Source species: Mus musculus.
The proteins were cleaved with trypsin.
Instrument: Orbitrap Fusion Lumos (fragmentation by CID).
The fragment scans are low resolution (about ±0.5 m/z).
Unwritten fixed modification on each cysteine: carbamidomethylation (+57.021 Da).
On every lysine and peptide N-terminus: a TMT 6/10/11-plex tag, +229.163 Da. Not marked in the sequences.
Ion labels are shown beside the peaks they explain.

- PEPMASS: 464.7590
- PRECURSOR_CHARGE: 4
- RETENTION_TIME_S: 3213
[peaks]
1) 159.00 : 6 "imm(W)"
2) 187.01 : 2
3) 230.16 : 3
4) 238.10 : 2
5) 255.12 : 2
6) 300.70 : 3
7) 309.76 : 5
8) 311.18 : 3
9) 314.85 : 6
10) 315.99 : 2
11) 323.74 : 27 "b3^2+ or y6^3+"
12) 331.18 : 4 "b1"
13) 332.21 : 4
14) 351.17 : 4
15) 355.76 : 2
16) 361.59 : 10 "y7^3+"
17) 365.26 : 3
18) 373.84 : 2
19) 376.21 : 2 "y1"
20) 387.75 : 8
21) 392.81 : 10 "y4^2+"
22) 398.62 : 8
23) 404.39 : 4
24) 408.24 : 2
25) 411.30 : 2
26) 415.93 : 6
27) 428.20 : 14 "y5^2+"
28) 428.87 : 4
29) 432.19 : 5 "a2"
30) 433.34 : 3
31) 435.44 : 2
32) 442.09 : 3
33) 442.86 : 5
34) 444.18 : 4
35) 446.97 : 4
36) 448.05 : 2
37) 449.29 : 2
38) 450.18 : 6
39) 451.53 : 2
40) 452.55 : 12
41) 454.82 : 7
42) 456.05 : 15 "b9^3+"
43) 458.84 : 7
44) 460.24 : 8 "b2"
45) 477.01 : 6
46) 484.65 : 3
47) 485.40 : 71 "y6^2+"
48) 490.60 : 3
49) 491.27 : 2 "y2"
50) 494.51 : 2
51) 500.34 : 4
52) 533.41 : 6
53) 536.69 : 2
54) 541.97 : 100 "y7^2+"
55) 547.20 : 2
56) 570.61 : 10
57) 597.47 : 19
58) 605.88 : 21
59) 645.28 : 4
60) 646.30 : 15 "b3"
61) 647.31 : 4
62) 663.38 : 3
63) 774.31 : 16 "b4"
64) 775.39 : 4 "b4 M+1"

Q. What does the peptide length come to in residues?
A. The peptide has 11 residues.

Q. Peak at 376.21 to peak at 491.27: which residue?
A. It works out to 115.06, which fits aspartate (D) (residue mass 115.03).

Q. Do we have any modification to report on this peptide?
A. No reportable modification.

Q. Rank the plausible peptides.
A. TEWQLNAHRDK
Assignment confidence: 99%

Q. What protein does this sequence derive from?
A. Collagen alpha-1(XII) chain (Col12a1, Q60847), residues 1249 to 1259.